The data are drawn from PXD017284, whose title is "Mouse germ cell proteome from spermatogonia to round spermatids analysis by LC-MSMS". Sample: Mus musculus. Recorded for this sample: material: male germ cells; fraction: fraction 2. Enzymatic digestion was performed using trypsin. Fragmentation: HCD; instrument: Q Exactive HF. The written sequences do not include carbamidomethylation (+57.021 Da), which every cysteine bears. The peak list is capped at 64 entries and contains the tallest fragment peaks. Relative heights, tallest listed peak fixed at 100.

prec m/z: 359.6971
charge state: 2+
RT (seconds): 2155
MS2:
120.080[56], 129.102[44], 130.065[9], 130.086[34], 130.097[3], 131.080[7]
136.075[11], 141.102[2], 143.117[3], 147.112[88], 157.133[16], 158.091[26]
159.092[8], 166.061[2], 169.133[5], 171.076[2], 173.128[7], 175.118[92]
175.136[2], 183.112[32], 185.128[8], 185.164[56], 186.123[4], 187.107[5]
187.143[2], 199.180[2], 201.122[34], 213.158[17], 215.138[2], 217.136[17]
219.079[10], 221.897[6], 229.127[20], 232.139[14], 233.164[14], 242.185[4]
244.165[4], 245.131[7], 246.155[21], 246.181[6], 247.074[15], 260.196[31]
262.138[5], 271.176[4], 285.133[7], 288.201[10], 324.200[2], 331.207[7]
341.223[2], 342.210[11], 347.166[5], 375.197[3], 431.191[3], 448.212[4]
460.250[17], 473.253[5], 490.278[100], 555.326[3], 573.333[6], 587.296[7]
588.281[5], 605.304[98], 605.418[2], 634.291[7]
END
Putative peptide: IACGLGK - fair
Observed mass: 717.380 Da
Peak identities: y1-H2O = 129.102; y1-NH3 = 130.086; y1 = 147.112; a2 = 157.133; b2 = 185.128; y2-H2O = 186.123; y2-NH3 = 187.107; y6-NH3 = 588.281; y6 = 605.304